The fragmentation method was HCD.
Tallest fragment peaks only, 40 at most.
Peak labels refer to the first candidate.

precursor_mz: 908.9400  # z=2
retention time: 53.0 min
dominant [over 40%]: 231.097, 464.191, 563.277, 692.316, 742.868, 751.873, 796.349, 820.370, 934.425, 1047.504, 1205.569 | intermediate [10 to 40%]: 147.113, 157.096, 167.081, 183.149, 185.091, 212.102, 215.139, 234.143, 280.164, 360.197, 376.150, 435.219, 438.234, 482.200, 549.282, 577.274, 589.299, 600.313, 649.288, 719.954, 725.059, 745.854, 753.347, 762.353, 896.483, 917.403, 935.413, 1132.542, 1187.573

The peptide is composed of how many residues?
It contains 18 residues.

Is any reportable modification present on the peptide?
None.

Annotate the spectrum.
  147.113 y1
  234.143 y2
  435.219 y4
  563.277 y6
  692.316 y7
  820.370 y9
  934.425 y10
  1047.504 y11
  1205.569 y13
  751.873 y16^2+
  917.403 y10-NH3
  1187.573 y13-H2O
  742.868 y16-H2O^2+
  482.200 b4-NH3
  753.347 b7-NH3
  157.096 int PS-CO
  167.081 int PS-H2O
  185.091 int PS
  215.139 int TL

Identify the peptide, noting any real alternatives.
QWPSLGTLNGAEGASNSK
Confidence: near certain
Other possibilities: none in contention

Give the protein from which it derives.
RUN domain-containing protein 3A (RUNDC3A, Q59EK9), residues 343 to 360.